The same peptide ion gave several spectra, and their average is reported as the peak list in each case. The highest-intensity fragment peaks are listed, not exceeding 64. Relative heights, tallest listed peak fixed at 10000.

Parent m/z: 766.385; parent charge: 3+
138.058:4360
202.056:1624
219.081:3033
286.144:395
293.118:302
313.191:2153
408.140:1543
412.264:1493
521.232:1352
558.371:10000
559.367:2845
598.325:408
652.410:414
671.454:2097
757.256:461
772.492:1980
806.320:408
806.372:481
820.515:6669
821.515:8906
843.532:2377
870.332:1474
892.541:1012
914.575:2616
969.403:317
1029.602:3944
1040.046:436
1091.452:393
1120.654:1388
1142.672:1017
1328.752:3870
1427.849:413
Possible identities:
- AM(+15.99)MDEYLVGEIDAATIPSKVK | high
Modifications: oxidation on M2; Molecular formula: C100H165N23O34S2; Calculated monoisotopic mass: 2296.1331 Da; Backbone bonds with an ion: 11 of 20; Order not shown by the fragments: A1-M2, M3-Y6, G9-E10, P17-K21
Explained peaks:
138.058:4360 n/a
202.056:1624 n/a
219.081:3033 b2
286.144:395 int VGE
293.118:302 int EY
313.191:2153 int PSK
408.140:1543 int DEY
412.264:1493 int PSKV
521.232:1352 int DEYL
558.371:10000 y5
559.367:2845 y5 isotope
598.325:408 n/a
652.410:414 n/a
671.454:2097 y6
757.256:461 b6
772.492:1980 y7
806.320:408 n/a
806.372:481 n/a
820.515:6669 n/a
821.515:8906 n/a
843.532:2377 y8
870.332:1474 b7
892.541:1012 n/a
914.575:2616 y9
969.403:317 b8
1029.602:3944 y10
1040.046:436 y19 2+
1091.452:393 n/a
1120.654:1388 n/a
1142.672:1017 y11
1328.752:3870 y13
1427.849:413 y14

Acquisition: The material is from Zea mays. Fragmentation type: CID.